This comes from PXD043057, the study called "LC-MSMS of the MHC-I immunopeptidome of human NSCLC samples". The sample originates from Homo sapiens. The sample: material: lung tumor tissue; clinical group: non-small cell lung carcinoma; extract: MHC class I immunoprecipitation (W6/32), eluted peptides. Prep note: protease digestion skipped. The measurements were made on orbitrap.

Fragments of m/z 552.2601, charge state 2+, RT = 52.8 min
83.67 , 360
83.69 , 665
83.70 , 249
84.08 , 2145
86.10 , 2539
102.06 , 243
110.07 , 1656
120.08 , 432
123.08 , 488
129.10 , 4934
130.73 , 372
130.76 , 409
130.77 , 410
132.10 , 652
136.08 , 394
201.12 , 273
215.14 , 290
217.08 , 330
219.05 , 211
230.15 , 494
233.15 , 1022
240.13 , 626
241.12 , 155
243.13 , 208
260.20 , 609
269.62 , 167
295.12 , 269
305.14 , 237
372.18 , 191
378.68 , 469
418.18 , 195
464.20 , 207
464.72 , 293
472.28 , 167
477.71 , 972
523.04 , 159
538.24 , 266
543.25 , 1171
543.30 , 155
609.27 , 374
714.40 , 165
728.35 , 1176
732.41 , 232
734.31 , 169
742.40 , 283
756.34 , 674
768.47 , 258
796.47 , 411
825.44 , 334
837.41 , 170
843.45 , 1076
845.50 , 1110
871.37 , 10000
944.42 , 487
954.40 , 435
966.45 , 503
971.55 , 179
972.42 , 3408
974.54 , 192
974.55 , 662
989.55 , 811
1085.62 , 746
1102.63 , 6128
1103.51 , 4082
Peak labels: 132.10 = y(1), 233.15 = y(2), 837.41 = y(7), 966.45 = y(8), 538.24 = b(4), 269.62 = b(4) 2+, 609.27 = b(5), 305.14 = b(5) 2+, 756.34 = b(6), 378.68 = b(6) 2+, 871.37 = b(7), 972.42 = b(8), 215.14 = y(2)-H2O, 954.40 = b(8)-H2O, 477.71 = b(8)-H2O 2+, 728.35 = a(6), 944.42 = a(8), 543.25 = parent-H2O 2+, 1103.51 = parent, 217.08 = internal DT, 86.10 = imm. L/I, 102.06 = imm. E, 110.07 = imm. H, 120.08 = imm. F
ID: HERDAFDTL 99%
Theoretical neutral mass: 1102.5043 Da
Mass error: +1.2 ppm
Intensity explained: 54%
Backbone bonds with an ion: 7 of 8
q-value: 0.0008
Protein match: Alpha-parvin (PARVA, Q9NVD7)
Position in protein: 245-253
Taxon: Homo sapiens
Residues the ladder does not order: R3-D4
Probably mixed in: KEIEELTKI, 2+, precursor 551.82. Ions: 260.20 = y(2), 732.41 = y(6), 742.40 = b(6), 843.45 = b(7), 845.50 = y(7), 974.54 = y(8)